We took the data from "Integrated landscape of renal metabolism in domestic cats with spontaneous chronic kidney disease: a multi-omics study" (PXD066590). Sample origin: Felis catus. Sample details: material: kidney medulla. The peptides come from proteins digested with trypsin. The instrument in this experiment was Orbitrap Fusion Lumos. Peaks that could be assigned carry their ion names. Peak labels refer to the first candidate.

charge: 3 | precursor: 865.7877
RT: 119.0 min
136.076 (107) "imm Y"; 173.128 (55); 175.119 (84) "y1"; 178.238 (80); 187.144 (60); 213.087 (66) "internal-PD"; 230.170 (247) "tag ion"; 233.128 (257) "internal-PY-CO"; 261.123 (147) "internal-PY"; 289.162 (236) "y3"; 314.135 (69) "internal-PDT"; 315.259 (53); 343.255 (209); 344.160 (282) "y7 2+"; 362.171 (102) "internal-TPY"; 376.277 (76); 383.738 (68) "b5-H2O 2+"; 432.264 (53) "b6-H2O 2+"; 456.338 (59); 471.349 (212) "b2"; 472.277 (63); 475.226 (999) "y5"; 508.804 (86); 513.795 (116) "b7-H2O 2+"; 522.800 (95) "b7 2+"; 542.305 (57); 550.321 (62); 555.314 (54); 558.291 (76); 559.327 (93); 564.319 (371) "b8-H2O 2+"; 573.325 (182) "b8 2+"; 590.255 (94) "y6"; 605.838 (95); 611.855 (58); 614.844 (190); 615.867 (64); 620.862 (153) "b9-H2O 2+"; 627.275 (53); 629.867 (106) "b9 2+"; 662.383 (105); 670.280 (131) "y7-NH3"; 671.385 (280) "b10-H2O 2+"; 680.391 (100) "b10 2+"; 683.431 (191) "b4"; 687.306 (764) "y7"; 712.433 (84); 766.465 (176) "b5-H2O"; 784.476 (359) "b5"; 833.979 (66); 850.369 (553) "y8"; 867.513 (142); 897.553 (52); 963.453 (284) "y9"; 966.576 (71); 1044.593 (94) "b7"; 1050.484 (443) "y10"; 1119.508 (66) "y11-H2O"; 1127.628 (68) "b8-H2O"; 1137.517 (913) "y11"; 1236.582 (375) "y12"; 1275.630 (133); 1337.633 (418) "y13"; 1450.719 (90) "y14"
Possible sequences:
1) LK(+229.16)PDTPYTITVSSLYPDGEGGR, probability 99%
Mods: a TMT 6/10/11-plex tag on K2; Formula: C113[13C]4H184N27[15N]O38; Precursor error: -0.7 ppm; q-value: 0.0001; Protein: Collagen type XII alpha 1 chain (COL12A1, A0ABI7XGY5)